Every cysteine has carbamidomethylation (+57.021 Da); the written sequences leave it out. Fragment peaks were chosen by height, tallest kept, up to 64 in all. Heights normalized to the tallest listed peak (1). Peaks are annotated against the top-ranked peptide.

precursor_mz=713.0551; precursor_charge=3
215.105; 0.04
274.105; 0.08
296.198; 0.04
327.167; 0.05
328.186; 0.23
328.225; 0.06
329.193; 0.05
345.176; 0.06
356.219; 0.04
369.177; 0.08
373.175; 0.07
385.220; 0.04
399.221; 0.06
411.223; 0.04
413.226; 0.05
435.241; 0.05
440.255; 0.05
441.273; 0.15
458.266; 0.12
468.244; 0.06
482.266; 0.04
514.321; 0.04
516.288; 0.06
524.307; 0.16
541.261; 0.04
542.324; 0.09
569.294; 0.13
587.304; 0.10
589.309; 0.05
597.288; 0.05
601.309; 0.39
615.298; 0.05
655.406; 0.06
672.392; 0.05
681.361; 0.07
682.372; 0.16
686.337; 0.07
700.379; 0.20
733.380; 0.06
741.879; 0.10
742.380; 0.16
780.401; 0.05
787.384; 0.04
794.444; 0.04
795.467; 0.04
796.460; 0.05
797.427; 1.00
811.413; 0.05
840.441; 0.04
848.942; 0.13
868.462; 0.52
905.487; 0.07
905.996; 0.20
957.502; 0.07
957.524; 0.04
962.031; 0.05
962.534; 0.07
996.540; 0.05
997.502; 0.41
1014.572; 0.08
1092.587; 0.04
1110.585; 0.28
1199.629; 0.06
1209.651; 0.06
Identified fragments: 413.226 [y3 +HTR]; 700.379 [y6 +TSV]; 797.427 [y7 +P]; 399.221 [y7(2+)]; 868.462 [y8 +A]; 997.502 [y9 +E]; 1110.585 [y10 +L]; 1209.651 [y11 +V]; 741.879 [y14(2+) +GDT]; 848.942 [y16(2+) +TL]; 905.487 [y17(2+) +I]; 962.031 [y18(2+) +L]; 215.105 [b2 +DV]; 328.186 [b3 +L]; 441.273 [b4 +I]; 542.324 [b5 +T]; 655.406 [b6 +L]; 682.372 [y6-18]; 780.401 [y7-17]; 1092.587 [y10-18]; 733.380 [y14-17(2+)]; 840.441 [y16-17(2+)]; 524.307 [b5-18]; 514.321 [a5]; 274.105 [internal GDT]; 328.225 [internal LIT]; 373.175 [internal GDTV]; 411.223 [internal LEAP]; 742.380 [y14(2+)+i]; 962.534 [y18(2+)+i]
Putative peptide: DVLITLGDTVLEAPTSVHTR
Match probability: 99%
Runners-up: -
Intensity explained: 65%; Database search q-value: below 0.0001; Order not shown by the fragments: D1-V2, G7-T9, T15-V17, H18-R20

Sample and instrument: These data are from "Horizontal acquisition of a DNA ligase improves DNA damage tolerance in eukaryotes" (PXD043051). Sample source (organism): Adineta vaga. Peptides were produced with trypsin as the protease. Source instrument: timsTOF Pro.